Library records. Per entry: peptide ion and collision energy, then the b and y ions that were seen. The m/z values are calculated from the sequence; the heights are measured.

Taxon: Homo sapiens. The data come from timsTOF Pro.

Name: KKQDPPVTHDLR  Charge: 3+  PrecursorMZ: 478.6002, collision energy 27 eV
270.648 100 y4^2+
288.203 41 y2
321.172 66 y5^2+
370.706 54 y6^2+
385.256 16 b3
403.230 42 y3
447.756 34 b8^2+
467.759 6 y8^2+
500.283 41 b4
540.289 27 y4
597.336 24 b5
630.341 29 b11^2+
641.337 33 y5
740.405 9 y6
793.457 35 b7
837.458 39 y7
934.510 28 y8

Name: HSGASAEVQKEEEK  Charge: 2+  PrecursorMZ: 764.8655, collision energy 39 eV
225.098 76 b2
276.155 58 y2
282.120 21 b3
353.157 42 b4
405.198 84 y3
440.189 47 b5
511.226 26 b6
534.241 76 y4
640.269 100 b7
662.336 31 y5
739.337 32 b8
790.394 79 y6
867.396 39 b9
889.463 19 y7
995.490 21 b10
1018.505 24 y8
1089.542 9 y9
1124.533 55 b11
1176.574 24 y10
1253.576 46 b12
1304.633 47 y12
1391.665 38 y13

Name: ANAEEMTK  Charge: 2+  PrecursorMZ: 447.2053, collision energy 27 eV
248.160 72 y2
257.124 63 b3
379.201 22 y3
508.244 49 y4
637.286 43 y5
708.323 100 y6
747.298 42 b7
822.366 46 y7